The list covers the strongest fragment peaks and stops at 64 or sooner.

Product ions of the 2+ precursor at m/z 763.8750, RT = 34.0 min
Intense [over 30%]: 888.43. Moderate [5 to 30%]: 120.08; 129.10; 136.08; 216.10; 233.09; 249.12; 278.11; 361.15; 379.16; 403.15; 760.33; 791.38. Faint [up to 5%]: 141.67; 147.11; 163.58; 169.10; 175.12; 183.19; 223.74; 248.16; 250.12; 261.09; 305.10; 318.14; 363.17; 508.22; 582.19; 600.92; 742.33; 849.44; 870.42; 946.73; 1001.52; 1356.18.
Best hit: YNTFLPPTETESK (99%)
Explained intensity: 80%
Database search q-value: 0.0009
From protein: Histone acetyltransferase type B catalytic subunit (SMACR_08892, A0A8S9A613)
Species: Sordaria macrospora
Neutral mass: 1525.735 Da
Order taken from the database: Y1-N2, P7-S12
Peak annotations:
- 888.43: y_8+
- 136.08: Imm-Y
- 278.11: b_2+
- 361.15: b_3-H2O+
- 791.38: y_7+
- 379.16: b_3+
- 216.10: int(NT)
- 120.08: Imm-F
- 249.12: int(TF)
- 129.10: y_1-H2O+
- 870.42: y_8-H2O+
- 1001.52: y_9+
- 508.22: b_4-H2O+
- 147.11: y_1+
- 261.09: b_2-NH3+
- 250.12: a_2+
- 363.17: int(NTF)

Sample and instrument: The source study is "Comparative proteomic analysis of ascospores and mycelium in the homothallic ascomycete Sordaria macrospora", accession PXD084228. The sample under study is from Sordaria macrospora. Sample details: genotype: wild type; medium: SWG medium. The digesting enzyme was trypsin. Acquired on Q Exactive HF with HCD.